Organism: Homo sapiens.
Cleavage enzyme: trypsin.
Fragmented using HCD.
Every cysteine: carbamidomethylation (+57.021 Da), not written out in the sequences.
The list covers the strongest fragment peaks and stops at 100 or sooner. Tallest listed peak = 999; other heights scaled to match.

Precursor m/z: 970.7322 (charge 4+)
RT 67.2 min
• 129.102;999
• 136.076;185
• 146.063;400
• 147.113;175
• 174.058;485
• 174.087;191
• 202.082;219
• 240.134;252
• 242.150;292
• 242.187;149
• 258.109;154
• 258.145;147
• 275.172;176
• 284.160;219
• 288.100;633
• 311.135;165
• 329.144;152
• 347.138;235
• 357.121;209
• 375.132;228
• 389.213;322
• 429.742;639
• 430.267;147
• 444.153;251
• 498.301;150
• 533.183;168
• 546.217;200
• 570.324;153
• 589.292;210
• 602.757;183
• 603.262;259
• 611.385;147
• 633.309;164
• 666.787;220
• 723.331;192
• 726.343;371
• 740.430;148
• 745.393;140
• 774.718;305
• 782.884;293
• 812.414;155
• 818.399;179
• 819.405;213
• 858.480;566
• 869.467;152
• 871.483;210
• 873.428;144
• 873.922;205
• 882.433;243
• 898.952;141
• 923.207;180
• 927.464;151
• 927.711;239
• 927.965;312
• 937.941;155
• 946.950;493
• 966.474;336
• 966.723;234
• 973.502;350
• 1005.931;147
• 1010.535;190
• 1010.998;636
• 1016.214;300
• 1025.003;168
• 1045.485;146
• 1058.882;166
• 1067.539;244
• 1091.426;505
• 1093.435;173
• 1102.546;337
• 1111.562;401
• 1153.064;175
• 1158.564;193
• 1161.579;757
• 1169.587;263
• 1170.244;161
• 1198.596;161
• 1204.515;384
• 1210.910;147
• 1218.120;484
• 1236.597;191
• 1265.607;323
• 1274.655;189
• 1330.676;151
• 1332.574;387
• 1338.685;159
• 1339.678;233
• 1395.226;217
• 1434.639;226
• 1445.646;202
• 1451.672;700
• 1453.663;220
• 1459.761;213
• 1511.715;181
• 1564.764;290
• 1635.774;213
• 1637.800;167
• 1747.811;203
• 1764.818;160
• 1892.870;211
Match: (+42.01)-MNSSDEEKQLQLITSLKEQAIGEYEDLRAENQK [99%]
PTMs: acetylation on the N-terminus
Molecular formula: C163H267N45O62S
Monoisotopic mass: 3878.8844 Da
Explained intensity: 78%
Bond coverage: 25 of 32
From protein: Shootin-1 (SHTN1, A0MZ66)
Residues: 1-33
Annotation:
- 129.102: y1-H2O
- 1161.579: y20 2+
- 1451.672: y12
- 429.742: y7 2+
- 1010.998: y17 2+
- 288.100: b2
- 858.480: y7
- 1091.426: b9
- 946.950: y16 2+
- 174.058: b1
- 1218.120: y21 2+
- 146.063: a1
- 1332.574: b11
- 1204.515: b10
- 726.343: y12 2+
- 973.502: y8
- 1102.546: y9
- 966.474: p-NH3 4+
- 1265.607: y10
- 389.213: y3
- 927.965: y32 4+ M+2
- 774.718: y20 3+
- 782.884: y13 2+
- 242.150: int QL
- 1564.764: y13
- 603.262: b10 2+ M+1
- 444.153: b4-H2O
- 1067.539: y18 2+
- 882.433: y15 2+
- 927.711: y32 4+ M+1
- 347.138: a3
- 966.723: p-NH3 4+ M+1
- 375.132: b3
- 1434.639: y12-NH3
- 666.787: b11 2+
- 202.082: int NS
- 1395.226: y24 2+
- 1635.774: y14
- 589.292: y5
- 357.121: b3-H2O
- 873.922: b15 2+
- 1445.646: b12
- 546.217: b9 2+
- 1158.564: b20 2+
- 723.331: b12 2+
- 174.087: int NS-CO
- 1274.655: y22 2+
- 136.076: Imm-Y
- 602.757: b10 2+
- 1511.715: b26 2+
- 818.399: y14 2+
- 275.172: y2
- 1153.064: y20-NH3 2+
- 147.113: y1
- 1637.800: b28-NH3 2+
- 1058.882: y27 3+
- 311.135: int EQA-H2O
- 633.309: y10 2+
- 1338.685: y23 2+
- 812.414: y21 3+
- 937.941: y16-H2O 2+
- 258.109: int EQ
- 329.144: int EQA
- 927.464: y32 4+
- 498.301: int KQLQ
- 242.187: int LK
- 258.145: y2-NH3
- 430.267: int TSLK
- 873.428: y15-H2O 2+
- 898.952: y31 4+
- 745.393: y6